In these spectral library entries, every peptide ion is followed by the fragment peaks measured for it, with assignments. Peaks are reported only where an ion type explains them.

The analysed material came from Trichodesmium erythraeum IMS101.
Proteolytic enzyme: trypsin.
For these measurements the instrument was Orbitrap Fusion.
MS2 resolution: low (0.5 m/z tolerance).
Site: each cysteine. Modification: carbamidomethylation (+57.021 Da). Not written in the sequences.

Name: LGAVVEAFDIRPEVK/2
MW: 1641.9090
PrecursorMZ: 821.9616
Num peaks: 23
143.1 14 a2
171.1 60 b2
228.2 19 y2-H2O
242.2 53 b3
323.2 20 b4-H2O
341.3 76 b4
357.2 17 y3-H2O
412.2 15 a5
440.2 18 b5
628.4 11 y5
741.4 100 y6
742.4 31 y6 M+1
856.4 13 y7
1003.4 25 y8
1004.6 12 y8 M+1
1057.6 13 y9-NH3
1074.6 59 y9
1075.5 41 y9 M+1
1186.6 20 y10-NH3
1203.6 69 y10
1204.5 49 y10 M+1
1302.7 38 y11
1303.6 21 y11 M+1
Estimated probability: 0.98

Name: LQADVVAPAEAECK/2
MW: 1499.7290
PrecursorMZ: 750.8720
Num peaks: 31
225.1 11 b2-NH3
242.1 45 b2
290.1 4 y2-NH3
296.2 4 b3-NH3
307.2 15 y2
313.1 8 b3
400.2 3 a4
410.1 3 b4-H2O
411.2 6 b4-NH3
418.2 11 y3-H2O
428.3 12 b4
436.2 8 y3
507.2 19 y4
508.3 5 y4 M+1
527.3 6 b5
618.3 5 y5-H2O
636.2 12 y5
637.3 4 y5 M+1
707.3 6 y6
786.4 4 y7-H2O
804.4 100 y7
805.4 26 y7 M+1
857.4 4 y8-H2O
875.4 56 y8
974.5 29 y9
1073.5 8 y10
1074.3 5 y10 M+1
1188.6 12 y11
1189.6 5 y11 M+1
1259.5 19 y12
1260.6 8 y12 M+1
Estimated probability: 0.99

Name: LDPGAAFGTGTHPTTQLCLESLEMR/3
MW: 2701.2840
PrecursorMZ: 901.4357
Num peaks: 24
175.1 21 y1
211.1 28 b2-H2O
306.2 50 y2
454.2 35 b5
548.2 25 y4
635.3 34 y5
644.3 29 a7
662.8 22 b14²⁺
764.3 44 y6
765.4 25 y6 M+1
767.8 23 b16-H2O²⁺
859.4 26 y7-H2O or a10
877.4 22 y7
1037.5 56 y8
1038.5 27 y8 M+1
1090.0 43 y19²⁺
1125.0 33 y20²⁺
1125.5 22 b12
1150.5 50 y9
1151.5 29 y9 M+1
1190.1 28 b23-H2O²⁺
1264.5 25 b24²⁺
1577.7 92 y13
1578.8 100 y13 M+1
Estimated probability: 0.99

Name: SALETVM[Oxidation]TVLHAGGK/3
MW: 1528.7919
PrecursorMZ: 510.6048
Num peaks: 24
129.1 36 y1-H2O
131.1 68 a2
147.1 9 y1
159.1 48 b2
204.2 12 y2
243.1 37 y3-H2O
261.2 25 y3
272.2 16 b3
332.2 56 y4
341.1 10 y7²⁺
451.2 10 y5-H2O
465.2 28 y9²⁺
469.2 54 y5
470.3 22 y5 M+1
514.7 16 y10²⁺
565.3 17 y11²⁺ or y6-NH3
582.3 75 y6
681.4 45 y7
682.3 13 y7 M+1
782.4 100 y8
783.5 48 y8 M+1
929.4 54 y9
930.4 28 y9 M+1
1028.5 13 y10
Estimated probability: 0.99

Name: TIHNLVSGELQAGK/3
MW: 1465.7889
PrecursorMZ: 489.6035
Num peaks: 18
147.1 23 y1
187.2 47 a2
204.2 22 y2
215.1 19 b2
275.2 59 y3
352.2 45 b3
385.2 16 y4-H2O
403.2 30 y4
449.2 14 b4-NH3
466.2 97 b4
467.2 41 b4 M+1
516.4 66 y5
561.3 19 b5-H2O
579.3 90 b5
580.3 39 b5 M+1
645.3 16 y6
702.3 31 y7
789.4 100 y8
Estimated probability: 0.99